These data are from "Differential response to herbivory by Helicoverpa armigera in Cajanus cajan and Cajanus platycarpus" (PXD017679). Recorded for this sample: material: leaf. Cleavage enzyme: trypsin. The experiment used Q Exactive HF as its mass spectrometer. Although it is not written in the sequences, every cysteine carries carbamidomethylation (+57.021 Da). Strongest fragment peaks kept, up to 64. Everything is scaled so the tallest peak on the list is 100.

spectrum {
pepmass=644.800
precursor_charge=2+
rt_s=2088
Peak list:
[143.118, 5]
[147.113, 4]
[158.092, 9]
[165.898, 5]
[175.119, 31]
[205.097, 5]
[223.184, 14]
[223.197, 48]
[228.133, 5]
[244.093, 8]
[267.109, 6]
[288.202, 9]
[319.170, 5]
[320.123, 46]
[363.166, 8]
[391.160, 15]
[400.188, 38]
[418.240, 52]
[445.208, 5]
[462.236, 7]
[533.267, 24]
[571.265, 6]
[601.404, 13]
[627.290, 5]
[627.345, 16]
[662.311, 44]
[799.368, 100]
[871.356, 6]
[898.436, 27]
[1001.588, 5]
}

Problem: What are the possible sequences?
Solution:
#1 FGDAVHEDVGSR, probability 99%

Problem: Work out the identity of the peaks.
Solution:
  175.119 y1
  319.170 y3
  418.240 y4
  533.267 y5
  662.311 y6
  799.368 y7
  400.188 y7^2+
  898.436 y8
  571.265 y11^2+
  205.097 b2
  320.123 b3
  391.160 b4
  627.290 b6
  871.356 b8
  158.092 y1-NH3
  363.166 a4
  244.093 GDA internal
  267.109 HE internal

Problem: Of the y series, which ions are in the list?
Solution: y1, y3, y4, y5, y6, y7, y8 and y11.

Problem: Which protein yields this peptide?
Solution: Eukaryotic translation initiation factor 3 subunit G (KK1_021447, A0A151UD10), residues 84 to 95.

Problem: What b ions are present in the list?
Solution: b2, b3, b4, b6 and b8.